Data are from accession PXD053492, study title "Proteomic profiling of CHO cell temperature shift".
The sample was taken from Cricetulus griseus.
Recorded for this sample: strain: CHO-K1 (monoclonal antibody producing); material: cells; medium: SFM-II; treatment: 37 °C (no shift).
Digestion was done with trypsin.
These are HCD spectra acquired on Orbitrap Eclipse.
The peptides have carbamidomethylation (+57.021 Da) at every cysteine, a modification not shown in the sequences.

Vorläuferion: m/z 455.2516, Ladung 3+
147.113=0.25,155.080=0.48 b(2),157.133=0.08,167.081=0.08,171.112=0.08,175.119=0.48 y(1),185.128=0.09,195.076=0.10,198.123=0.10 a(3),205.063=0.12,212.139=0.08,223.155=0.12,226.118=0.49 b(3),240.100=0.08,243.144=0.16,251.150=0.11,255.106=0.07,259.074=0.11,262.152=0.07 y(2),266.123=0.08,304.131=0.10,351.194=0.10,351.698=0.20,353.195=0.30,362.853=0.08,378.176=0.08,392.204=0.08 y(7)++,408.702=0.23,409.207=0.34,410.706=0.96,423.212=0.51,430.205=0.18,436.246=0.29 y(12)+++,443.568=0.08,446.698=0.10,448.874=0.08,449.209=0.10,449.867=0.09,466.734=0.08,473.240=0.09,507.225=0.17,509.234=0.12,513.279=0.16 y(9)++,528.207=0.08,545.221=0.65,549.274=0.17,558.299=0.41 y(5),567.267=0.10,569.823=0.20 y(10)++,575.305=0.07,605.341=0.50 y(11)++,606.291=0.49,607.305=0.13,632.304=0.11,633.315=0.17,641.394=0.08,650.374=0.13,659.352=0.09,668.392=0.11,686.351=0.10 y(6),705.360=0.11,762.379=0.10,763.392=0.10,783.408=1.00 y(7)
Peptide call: GPALNKPQPQASR
Assignment confidence: near certain
Next best: none
PTMs: none
Monoisotopic mass: 1362.7368 Da
Precursor error: -2.8 ppm
Share of listed intensity explained: 34%
Cleavages seen: 9 of 12
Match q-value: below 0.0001
Protein match: DNA excision repair protein ERCC-6-like (Ercc6l, G3I0H1)
Residues: 746-758
Observed mass: 1362.733 Da